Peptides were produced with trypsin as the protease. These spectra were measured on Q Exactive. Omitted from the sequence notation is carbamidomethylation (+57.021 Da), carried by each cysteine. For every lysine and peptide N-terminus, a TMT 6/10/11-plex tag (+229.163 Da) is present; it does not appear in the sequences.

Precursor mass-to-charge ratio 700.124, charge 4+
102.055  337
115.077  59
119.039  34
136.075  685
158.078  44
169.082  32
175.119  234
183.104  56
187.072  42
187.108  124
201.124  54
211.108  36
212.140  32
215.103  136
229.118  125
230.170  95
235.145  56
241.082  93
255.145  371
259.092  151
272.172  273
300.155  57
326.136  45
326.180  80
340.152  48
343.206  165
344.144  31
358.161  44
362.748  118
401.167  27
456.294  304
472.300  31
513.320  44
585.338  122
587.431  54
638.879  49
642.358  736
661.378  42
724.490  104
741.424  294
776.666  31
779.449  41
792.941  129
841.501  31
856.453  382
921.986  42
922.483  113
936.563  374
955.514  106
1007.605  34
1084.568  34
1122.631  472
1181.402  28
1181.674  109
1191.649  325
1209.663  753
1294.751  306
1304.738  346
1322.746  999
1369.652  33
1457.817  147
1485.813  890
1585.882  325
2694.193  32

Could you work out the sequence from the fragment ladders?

A neutral mass of 2796.467 Da follows from the precursor at m/z 700.124 with charge 4+.

y-ion ladder, read starting at the C-terminus, from H2O plus a proton (19.018):
y1 175.119: +156.101 = R
y2 272.172: +97.053 = P
y3 343.206: +71.034 = A
y4 456.294: +113.088 = L/I
y5 585.338: +129.044 = E
y6 642.358: +57.020 = G
y7 741.424: +99.066 = V
y8 856.453: +115.029 = D
y9 955.514: +99.061 = V
y10 1084.568: +129.054 = E
What is left from the last y ion to MH+: 1712.91 = residues left unassigned

b series | from N-terminus | start H+ (1.007):
b1 587.431: +586.424 = K(+229.16) with the terminal +229.16
b2 724.490: +137.059 = H
b4 936.563: +212.073 = a mass that would fit D + P
b5 1007.605: +71.042 = A
b6 1122.631: +115.026 = D
b7 1209.663: +87.032 = S
b8 1322.746: +113.083 = L/I
b9 1485.813: +163.067 = Y

b 1485.813 plus y 1084.568 differs from the neutral mass plus two protons by 228.10 = a mass that would fit D + L/I, or E + V, or M + P, or N + N

The steps fix KH<212.073>ADSLY<228.10>EVDVGELAPR, where a mass stands for residues that they leave open. L stands for leucine or isoleucine, which have the same mass.

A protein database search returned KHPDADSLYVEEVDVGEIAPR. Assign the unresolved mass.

- PD: calculated 212.080, observed 212.073
- VE: calculated 228.111, observed 228.10
Its calculated mass is 2796.470 Da, and the precursor gives 2796.467.

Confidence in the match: 99%
Explained peaks: {"Imm-E": 102.055, "Imm-Y": 136.075, "y1+": 175.119, "internal-DA": 187.072, "internal-VD-CO": 187.108, "internal-SL": 201.124, "internal-VE-H2O": 211.108, "internal-VD": 215.103, "internal-VE": 229.118, "whole tag": 230.170, "internal-EE-H2O": 241.082, "y2-NH3+": 255.145, "internal-EE": 259.092, "y2+": 272.172, "internal-GEI": 300.155, "internal-EVD-H2O": 326.136, "y3-NH3+": 326.180, "internal-VEE-H2O": 340.152, "y3+": 343.206, "internal-EVD": 344.144, "internal-VEE": 358.161, "b2++": 362.748, "internal-DVGE": 401.167, "y4+": 456.294, "y5+": 585.338, "b1+": 587.431, "y6+": 642.358, "b2+": 724.490, "y7+": 741.424, "b10++": 792.941, "y8+": 856.453, "b12++": 921.986, "b4+": 936.563, "y9+": 955.514, "b5+": 1007.605, "y10+": 1084.568, "b6+": 1122.631, "a7+": 1181.674, "b7-H2O+": 1191.649, "b7+": 1209.663, "a8+": 1294.751, "b8-H2O+": 1304.738, "b8+": 1322.746, "a9+": 1457.817, "b9+": 1485.813}